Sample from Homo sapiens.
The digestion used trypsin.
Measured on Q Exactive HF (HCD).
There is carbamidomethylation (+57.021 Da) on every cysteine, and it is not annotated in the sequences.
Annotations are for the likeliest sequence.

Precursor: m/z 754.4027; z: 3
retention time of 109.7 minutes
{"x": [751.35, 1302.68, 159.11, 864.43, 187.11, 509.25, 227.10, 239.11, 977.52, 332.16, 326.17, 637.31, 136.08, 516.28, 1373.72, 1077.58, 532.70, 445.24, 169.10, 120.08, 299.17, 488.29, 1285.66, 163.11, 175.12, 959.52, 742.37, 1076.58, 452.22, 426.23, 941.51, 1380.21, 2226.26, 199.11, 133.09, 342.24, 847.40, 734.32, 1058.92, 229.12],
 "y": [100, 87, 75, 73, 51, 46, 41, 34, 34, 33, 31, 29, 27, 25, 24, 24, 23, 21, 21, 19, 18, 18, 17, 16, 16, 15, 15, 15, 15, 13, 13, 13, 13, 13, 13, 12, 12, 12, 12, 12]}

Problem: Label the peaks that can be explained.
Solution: {"y6": 751.35, "y11": 1302.68, "a2": 159.11, "y7": 864.43, "b2": 187.11, "y4": 509.25, "int PE": 227.10, "y8": 977.52, "int PAY": 332.16, "int PEV": 326.17, "y5": 637.31, "imm. Y": 136.08, "int PAYLA": 516.28, "y12": 1373.72, "int PAYL": 445.24, "b2-H2O": 169.10, "y11-NH3": 1285.66, "y1": 175.12, "b10": 959.52, "y9": 1076.58, "y3": 452.22, "b5-H2O": 426.23, "b10-H2O": 941.51, "int TP": 199.11, "y7-NH3": 847.40, "y6-NH3": 734.32, "int EV": 229.12}

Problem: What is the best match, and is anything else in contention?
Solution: SVVGTPAYLAPEVLLNQGYNR (very high)

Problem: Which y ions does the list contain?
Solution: y1, y3, y4, y5, y6, y7, y8, y9, y11 and y12.